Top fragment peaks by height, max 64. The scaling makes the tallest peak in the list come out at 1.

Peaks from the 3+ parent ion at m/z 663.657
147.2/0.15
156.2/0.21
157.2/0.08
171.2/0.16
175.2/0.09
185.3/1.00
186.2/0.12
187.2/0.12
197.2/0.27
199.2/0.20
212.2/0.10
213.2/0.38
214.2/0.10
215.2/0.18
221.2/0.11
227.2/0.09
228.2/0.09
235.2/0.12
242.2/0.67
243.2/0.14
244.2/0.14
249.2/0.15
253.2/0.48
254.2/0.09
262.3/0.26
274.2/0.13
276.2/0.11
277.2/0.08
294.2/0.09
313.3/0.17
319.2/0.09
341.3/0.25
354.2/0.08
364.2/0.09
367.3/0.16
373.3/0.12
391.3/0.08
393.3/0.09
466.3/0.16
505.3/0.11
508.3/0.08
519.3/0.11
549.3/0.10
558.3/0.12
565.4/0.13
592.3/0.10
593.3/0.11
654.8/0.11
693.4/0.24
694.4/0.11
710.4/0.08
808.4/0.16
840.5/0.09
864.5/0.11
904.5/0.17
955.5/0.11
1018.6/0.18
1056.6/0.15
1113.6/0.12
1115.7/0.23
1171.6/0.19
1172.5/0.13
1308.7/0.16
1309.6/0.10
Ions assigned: y1 +K = 147.2; y2 +D = 262.3; y3 +E = 391.3; y4 +N = 505.3; y4^2+ = 253.2; y5 +S = 592.3; y6 +T = 693.4; y7 +D = 808.4; y8 +F = 955.5; y9 +T = 1056.6; y10 +D = 1171.6; y11 +H = 1308.7; y11^2+ = 654.8; b3 +GAL = 242.2; b4 +V = 341.3; b16^2+ = 864.5; y2-H2O = 244.2; y3-H2O = 373.3; a4 = 313.3; y6 iso1 = 694.4; y10 iso1 = 1172.5; y11 iso1 = 1309.6
Shortlist: {"GALVVIQHDTFDTSNEDK": "very strong, 99%"}
Bond coverage: 13 of 17; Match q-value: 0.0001; From protein: Peroxisomal multifunctional enzyme type 2 (LOC409986, A0A7M7H4U4); Protein positions: 425-442

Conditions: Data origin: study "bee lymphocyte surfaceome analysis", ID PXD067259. The sample is from Apis mellifera. Recorded for this sample: material: hemocytes; extract: cell-surface tryptic shaving peptides. Digested with trypsin. Instrument = Orbitrap Exploris 240; fragmentation = HCD. Fragments were measured at unit resolution, so match them within 0.5 m/z.